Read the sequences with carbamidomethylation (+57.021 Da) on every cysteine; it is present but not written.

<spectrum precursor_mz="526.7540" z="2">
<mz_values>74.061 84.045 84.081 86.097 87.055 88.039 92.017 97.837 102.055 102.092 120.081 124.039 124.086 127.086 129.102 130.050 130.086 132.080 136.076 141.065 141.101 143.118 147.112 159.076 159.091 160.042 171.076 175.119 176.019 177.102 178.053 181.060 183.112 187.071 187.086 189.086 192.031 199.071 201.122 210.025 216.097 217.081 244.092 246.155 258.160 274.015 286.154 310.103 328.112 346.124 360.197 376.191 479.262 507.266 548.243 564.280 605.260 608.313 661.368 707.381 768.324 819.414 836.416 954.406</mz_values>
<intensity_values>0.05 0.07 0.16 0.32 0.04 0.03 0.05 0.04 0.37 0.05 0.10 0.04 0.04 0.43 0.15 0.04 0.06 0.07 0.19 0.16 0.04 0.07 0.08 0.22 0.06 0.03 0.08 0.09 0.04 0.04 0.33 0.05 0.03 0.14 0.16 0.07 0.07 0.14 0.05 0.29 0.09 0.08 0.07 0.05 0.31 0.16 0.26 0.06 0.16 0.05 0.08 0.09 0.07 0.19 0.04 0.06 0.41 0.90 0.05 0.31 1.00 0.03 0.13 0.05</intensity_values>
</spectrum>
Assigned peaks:
| m/z | ion |
|---|---|
| 74.06 | Imm-T |
| 84.05 | Imm-E-H2O |
| 87.06 | Imm-N |
| 102.06 | a1 |
| 120.08 | Imm-F |
| 175.12 | y1 |
| 189.09 | a2 |
| 199.07 | b2-H2O |
| 217.08 | b2 |
| 246.16 | y2 |
| 328.11 | b3-H2O |
| 346.12 | b3 |
| 360.20 | y3 |
| 507.27 | y4 |
| 608.31 | y5 |
| 707.38 | y6 |
| 836.42 | y7 |
Proposed peptide: ESEVTFNAR [firm, 99%]
Mods: none; Calculated monoisotopic mass: 1051.4934 Da; Bonds covered: 7 of 8; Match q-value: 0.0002

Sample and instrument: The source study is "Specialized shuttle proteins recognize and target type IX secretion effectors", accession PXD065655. The sample was prepared from Flavobacterium johnsoniae. Sample conditions: strain: CJ1827 (streptomycin-resistant derivative of ATCC 17061); material: cell lysate; medium: Casitone Yeast Extract (CYE); extract: anti-GFP co-immunoprecipitation after DSSO cross-linking. Enzyme: trypsin. Instrument of acquisition: Q Exactive Plus. Where isotope peaks gave a fragment's charge, it was converted to its singly charged m/z.